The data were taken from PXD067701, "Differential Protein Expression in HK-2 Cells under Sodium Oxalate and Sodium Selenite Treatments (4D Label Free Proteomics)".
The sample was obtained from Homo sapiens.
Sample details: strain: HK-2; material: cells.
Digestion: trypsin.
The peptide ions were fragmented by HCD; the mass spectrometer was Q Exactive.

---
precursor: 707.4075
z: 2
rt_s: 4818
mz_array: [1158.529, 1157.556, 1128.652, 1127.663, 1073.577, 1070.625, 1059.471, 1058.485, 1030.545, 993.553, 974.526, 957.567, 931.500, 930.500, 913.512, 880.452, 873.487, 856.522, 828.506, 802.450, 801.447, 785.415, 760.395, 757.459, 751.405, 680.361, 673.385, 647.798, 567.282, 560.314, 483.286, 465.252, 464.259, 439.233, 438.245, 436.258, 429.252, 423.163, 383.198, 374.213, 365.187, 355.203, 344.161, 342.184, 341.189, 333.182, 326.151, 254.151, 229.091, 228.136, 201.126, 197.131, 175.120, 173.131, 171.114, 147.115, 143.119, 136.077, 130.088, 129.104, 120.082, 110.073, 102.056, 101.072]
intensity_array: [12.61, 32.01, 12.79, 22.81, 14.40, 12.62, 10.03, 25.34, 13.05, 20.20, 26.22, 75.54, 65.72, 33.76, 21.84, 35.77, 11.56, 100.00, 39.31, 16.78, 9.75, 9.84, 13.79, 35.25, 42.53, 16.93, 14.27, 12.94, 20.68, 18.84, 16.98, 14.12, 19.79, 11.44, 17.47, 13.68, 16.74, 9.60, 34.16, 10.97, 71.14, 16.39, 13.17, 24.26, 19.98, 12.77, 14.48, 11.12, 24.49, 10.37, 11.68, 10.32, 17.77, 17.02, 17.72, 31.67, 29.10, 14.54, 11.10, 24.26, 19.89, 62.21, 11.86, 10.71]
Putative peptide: AGGTGITPMLQVIR [fairly confident, 85%]
Elemental formula: C61H108N18O18S
Calculated monoisotopic mass: 1412.7810 Da
Share of listed intensity explained: 19%
Bond coverage: 5 of 13
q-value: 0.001
Source protein: NADH-cytochrome b5 reductase 3 (CYB5R3, P00387)
Taxon: Homo sapiens
Cleavage: one end was not made by the enzyme
Stretches of unproven order: A1-T4, P8-I13
Marked peaks: a(2) 101.072, y(1) 175.120, b(5)-H2O 326.151, b(5) 344.161, b(6)-H2O 439.233, y(7) 856.522, y(8) 957.567, y(9) 1070.625, y(10) 1127.663